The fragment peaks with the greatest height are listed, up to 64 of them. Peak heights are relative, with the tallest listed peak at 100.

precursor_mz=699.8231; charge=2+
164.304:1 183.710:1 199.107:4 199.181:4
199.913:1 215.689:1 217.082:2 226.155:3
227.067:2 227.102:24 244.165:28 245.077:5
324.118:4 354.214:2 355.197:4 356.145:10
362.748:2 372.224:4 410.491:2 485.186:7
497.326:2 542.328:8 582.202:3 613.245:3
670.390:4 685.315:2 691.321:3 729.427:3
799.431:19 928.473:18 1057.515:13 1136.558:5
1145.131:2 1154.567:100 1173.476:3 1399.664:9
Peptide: EDPEEEQGLQPK, high, 99%
Formula: C58H91N15O25; Calculated mass: 1397.6311 Da; Mass error: +0.4 ppm; From protein: Probable RNA-binding protein 19 (Rbm19, Q8R3C6); Neutral mass: 1397.632 Da; Stretches of unproven order: E1-D2, G8-L9, P11-K12
Fragment matches:
mz,ion
1154.57,y10
244.17,y2
227.10,int PE
799.43,y7
928.47,y8
1057.52,y9
356.15,int PEE
542.33,y5
485.19,int PEEE
1136.56,y10-18
245.08,b2
372.22,y3
199.11,int PE-28
355.20,y3-17
670.39,y6
324.12,b3-18
613.25,int PEEEQ
226.16,y2-18
582.20,b5-18
217.08,a2
227.07,b2-18
354.21,y3-18

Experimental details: Organism: Mus musculus. Sample details: material: RNA pull-down eluate from differentiated neuronal cell lysate; extract: desthiobiotinylated RNA affinity purification. Proteins were proteolysed with trypsin. MS instrument: Q Exactive HF. Where isotope peaks gave a fragment's charge, it was converted to its singly charged m/z.